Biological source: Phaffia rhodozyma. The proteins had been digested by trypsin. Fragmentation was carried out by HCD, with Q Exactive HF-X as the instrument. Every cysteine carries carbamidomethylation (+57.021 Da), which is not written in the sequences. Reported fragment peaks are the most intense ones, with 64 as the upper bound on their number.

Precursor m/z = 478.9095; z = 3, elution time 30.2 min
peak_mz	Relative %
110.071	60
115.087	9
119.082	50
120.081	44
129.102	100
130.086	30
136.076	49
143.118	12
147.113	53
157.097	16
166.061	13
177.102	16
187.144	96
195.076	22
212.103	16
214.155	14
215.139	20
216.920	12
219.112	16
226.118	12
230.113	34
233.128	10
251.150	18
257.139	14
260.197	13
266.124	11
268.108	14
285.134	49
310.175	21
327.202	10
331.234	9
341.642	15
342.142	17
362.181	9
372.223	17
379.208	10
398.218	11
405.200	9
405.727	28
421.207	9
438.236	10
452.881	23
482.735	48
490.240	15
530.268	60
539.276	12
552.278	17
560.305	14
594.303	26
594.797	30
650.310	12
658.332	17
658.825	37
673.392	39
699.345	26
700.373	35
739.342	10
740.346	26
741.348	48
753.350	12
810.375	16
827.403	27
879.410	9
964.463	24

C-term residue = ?
K, that is, lysine.

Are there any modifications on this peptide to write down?
The answer is no.

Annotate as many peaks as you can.
  110.071 Imm-H
  120.081 Imm-F
  129.102 y1-18
  130.086 y1-17
  136.076 Imm-Y
  147.113 y1
  212.103 b2-18
  230.113 b2
  310.175 y2
  379.208 QIH internal
  421.207 y3-17
  438.236 y3
  482.735 y7(2+)
  490.240 b8-18(2+)
  539.276 y8(2+)
  552.278 y4
  594.797 y9-17(2+)
  658.825 y10-17(2+)
  699.345 y5
  810.375 y6-17
  827.403 y6
  964.463 y7

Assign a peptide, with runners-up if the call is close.
TQQIHQFNQYK
Match probability: 0.99

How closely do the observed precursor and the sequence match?
The theoretical m/z is 478.9090, which gives an error of +1.1 ppm.